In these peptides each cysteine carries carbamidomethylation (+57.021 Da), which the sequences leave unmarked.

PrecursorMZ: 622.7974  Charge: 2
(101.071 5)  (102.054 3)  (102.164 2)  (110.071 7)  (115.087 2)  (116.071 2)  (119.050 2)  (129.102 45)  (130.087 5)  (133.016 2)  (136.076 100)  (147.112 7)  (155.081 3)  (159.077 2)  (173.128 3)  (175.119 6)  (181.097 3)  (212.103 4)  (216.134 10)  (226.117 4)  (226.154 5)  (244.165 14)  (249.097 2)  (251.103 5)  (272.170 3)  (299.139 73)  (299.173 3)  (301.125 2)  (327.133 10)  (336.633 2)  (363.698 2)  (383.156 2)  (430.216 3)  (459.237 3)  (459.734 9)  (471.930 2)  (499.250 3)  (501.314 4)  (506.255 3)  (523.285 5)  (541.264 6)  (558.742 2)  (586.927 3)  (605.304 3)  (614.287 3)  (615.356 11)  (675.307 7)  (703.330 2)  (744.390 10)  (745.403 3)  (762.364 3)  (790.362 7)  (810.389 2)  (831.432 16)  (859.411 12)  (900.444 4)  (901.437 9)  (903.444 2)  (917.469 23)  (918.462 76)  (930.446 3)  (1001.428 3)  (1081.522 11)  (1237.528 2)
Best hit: YYSSENTRPK, confident, 99%
Molecular formula: C54H81N15O19
Matched intensity: 71%
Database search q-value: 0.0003
From protein: Structural maintenance of chromosomes protein 6 (SMC6, Q96SB8)
Residues: 649-658
Order taken from the database: S4-E5, T7-R8
Assigned peaks:
(101.071 5) [none]  (102.054 3) [imm E]  (102.164 2) [none]  (110.071 7) [none]  (115.087 2) [none]  (116.071 2) [none]  (119.050 2) [none]  (129.102 45) [y1-H2O]  (130.087 5) [y1-NH3]  (133.016 2) [none]  (136.076 100) [imm Y]  (147.112 7) [y1]  (155.081 3) [none]  (159.077 2) [none]  (173.128 3) [none]  (175.119 6) [none]  (181.097 3) [none]  (212.103 4) [none]  (216.134 10) [none]  (226.117 4) [none]  (226.154 5) [y2-H2O]  (244.165 14) [y2]  (249.097 2) [none]  (251.103 5) [int. YS]  (272.170 3) [none]  (299.139 73) [a2]  (299.173 3) [y5-H2O++]  (301.125 2) [none]  (327.133 10) [b2]  (336.633 2) [none]  (363.698 2) [y6-H2O++]  (383.156 2) [none]  (430.216 3) [none]  (459.237 3) [none]  (459.734 9) [y8++]  (471.930 2) [none]  (499.250 3) [none]  (501.314 4) [y4]  (506.255 3) [none]  (523.285 5) [none]  (541.264 6) [y9++]  (558.742 2) [none]  (586.927 3) [none]  (605.304 3) [none]  (614.287 3) [prec-NH3++]  (615.356 11) [y5]  (675.307 7) [none]  (703.330 2) [none]  (744.390 10) [none]  (745.403 3) [none]  (762.364 3) [none]  (790.362 7) [none]  (810.389 2) [none]  (831.432 16) [y7]  (859.411 12) [none]  (900.444 4) [y8-H2O]  (901.437 9) [y8-NH3]  (903.444 2) [none]  (917.469 23) [none]  (918.462 76) [y8]  (930.446 3) [none]  (1001.428 3) [b8]  (1081.522 11) [y9]  (1237.528 2) [none]

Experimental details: Sampled organism(s): Homo sapiens. Sample details: strain: VCaP; material: prostate cancer cell line. Digestion protease: trypsin. Note that the data were acquired on Q Exactive Plus with HCD fragmentation.